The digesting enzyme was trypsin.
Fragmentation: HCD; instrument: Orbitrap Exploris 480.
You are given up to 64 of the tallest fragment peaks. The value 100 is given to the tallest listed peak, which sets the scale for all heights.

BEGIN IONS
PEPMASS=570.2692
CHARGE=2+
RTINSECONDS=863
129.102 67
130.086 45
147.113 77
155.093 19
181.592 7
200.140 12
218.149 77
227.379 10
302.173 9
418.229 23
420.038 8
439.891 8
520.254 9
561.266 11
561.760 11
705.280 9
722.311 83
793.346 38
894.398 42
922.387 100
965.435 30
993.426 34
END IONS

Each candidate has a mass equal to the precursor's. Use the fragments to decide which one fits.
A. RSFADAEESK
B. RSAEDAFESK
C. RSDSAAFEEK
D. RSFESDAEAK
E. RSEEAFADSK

D
Match counts for b and y ions: 2 for A, 2 for B, 2 for C, 8 for D and 2 for E.

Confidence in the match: 99%
Matched peaks: y1 (147.113), y2 (218.149), y4 (418.229), b4 (520.254), b6 (722.311), b7 (793.346), b8 (922.387), b9 (993.426), y1-H2O (129.102), y1-NH3 (130.086), y2-H2O (200.140), b6-NH3 (705.280), a8 (894.398), a9 (965.435), prec-H2O(2+) (561.266), prec-NH3(2+) (561.760)